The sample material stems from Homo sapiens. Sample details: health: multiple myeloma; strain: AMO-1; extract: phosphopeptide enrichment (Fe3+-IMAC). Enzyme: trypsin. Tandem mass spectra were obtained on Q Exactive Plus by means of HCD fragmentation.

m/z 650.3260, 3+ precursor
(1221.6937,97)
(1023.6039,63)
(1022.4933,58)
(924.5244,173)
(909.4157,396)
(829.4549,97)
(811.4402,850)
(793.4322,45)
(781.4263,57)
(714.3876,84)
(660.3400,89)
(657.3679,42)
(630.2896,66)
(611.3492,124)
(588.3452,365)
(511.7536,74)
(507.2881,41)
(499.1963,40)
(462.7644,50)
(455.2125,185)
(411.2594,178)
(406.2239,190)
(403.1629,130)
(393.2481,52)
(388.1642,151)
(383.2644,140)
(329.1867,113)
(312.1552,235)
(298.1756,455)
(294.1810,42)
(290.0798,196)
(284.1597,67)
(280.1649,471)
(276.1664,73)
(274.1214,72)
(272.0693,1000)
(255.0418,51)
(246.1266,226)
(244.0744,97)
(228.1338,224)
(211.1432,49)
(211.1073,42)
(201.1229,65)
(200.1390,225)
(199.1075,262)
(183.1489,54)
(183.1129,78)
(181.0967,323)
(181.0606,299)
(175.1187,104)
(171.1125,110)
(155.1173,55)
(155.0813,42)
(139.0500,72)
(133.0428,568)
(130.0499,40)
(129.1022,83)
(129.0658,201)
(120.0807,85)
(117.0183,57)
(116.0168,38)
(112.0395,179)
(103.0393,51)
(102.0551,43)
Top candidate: [Acetyl]-SC[Carbamidomethyl]INLPTVLPGS[Phospho]PSKTR
Match probability: 99%
Mods: acetylation on the N-terminus, carbamidomethylation on C2 and phosphorylation on S12; Elemental formula: C80H138N23O29PS; Precursor mass error: +3.7 ppm; Share of listed intensity explained: 79%; Bond coverage: 9 of 16; Protein: Thymidine kinase, cytosolic (TK1, P04183); Protein's organism: Homo sapiens; Neutral mass: 1947.956 Da
Explained peaks:
(1221.6937,97) [y(12)-H3PO4]
(1023.6039,63) [unknown]
(1022.4933,58) [y(9)]
(924.5244,173) [y(9)-H3PO4]
(909.4157,396) [y(8)]
(829.4549,97) [unknown]
(811.4402,850) [y(8)-H3PO4]
(793.4322,45) [unknown]
(781.4263,57) [unknown]
(714.3876,84) [y(7)-H3PO4]
(660.3400,89) [y(12)++]
(657.3679,42) [y(6)-H3PO4]
(630.2896,66) [b(5)]
(611.3492,124) [y(12)-H3PO4++]
(588.3452,365) [y(5)]
(511.7536,74) [y(9)++]
(507.2881,41) [unknown]
(499.1963,40) [b(4)-H2O]
(462.7644,50) [y(9)-H3PO4++]
(455.2125,185) [y(8)++]
(411.2594,178) [internal-LPTV]
(406.2239,190) [y(8)-H3PO4++]
(403.1629,130) [b(3)]
(393.2481,52) [unknown]
(388.1642,151) [internal-C[Carbamidomethyl]IN]
(383.2644,140) [unknown]
(329.1867,113) [y(6)-H3PO4++]
(312.1552,235) [unknown]
(298.1756,455) [internal-PTV]
(294.1810,42) [unknown]
(290.0798,196) [b(2)]
(284.1597,67) [unknown]
(280.1649,471) [internal-PTV-H2O]
(276.1664,73) [y(2)]
(274.1214,72) [internal-C[Carbamidomethyl]I]
(272.0693,1000) [b(2)-H2O]
(255.0418,51) [unknown]
(246.1266,226) [internal-C[Carbamidomethyl]I-CO]
(244.0744,97) [unknown]
(228.1338,224) [internal-IN]
(211.1432,49) [internal-LP]
(211.1073,42) [unknown]
(201.1229,65) [internal-TV]
(200.1390,225) [internal-IN-CO]
(199.1075,262) [internal-PT]
(183.1489,54) [internal-LP-CO]
(183.1129,78) [internal-TV-H2O]
(181.0967,323) [internal-PT-H2O]
(181.0606,299) [unknown]
(175.1187,104) [y(1)]
(171.1125,110) [internal-PT-CO]
(155.1173,55) [unknown]
(155.0813,42) [internal-PG]
(139.0500,72) [unknown]
(133.0428,568) [C(cam) immonium]
(130.0499,40) [b(1)]
(129.1022,83) [unknown]
(129.0658,201) [unknown]
(120.0807,85) [unknown]
(117.0183,57) [unknown]
(116.0168,38) [unknown]
(112.0395,179) [unknown]
(103.0393,51) [unknown]
(102.0551,43) [a(1)]